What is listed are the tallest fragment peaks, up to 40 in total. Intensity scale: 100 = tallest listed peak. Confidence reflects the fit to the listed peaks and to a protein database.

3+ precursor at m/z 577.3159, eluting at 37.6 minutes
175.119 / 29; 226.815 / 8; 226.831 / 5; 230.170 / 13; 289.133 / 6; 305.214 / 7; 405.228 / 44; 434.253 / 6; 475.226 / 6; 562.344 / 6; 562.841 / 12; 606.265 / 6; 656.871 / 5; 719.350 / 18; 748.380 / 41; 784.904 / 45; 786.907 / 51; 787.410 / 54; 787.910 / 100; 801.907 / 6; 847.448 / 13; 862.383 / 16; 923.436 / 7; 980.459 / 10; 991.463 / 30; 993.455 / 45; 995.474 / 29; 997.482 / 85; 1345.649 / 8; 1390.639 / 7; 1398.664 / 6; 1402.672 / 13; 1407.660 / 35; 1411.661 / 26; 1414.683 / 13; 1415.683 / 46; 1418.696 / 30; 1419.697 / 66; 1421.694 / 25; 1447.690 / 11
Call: (+304.21)-K(+304.21)MAGQMGNER
Confidence: probable
Modified residues: a TMTpro tag on the N-terminus and a TMTpro tag on K1 | Chemical formula: C59[13C]14H126N18[15N]4O21S2 | Precursor mass error: -0.1 ppm | Matched intensity: 8% | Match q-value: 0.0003 | Order not shown by the fragments: K1-M2, A3-Q5, N8-E9
Annotated peaks:
175.12  y1
475.23  y4
606.27  y5
862.38  y8
562.84  b5 2+
656.87  b7 2+
305.21  whole tag
Probably mixed in: (+304.21)-EAGADVMR, charge 2, m/z 576.80; its peaks: y3 405.23, y7 719.35, b5 748.38, b6 847.45

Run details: Enzymatic digestion was performed using trypsin. The instrument used was Orbitrap Fusion Lumos.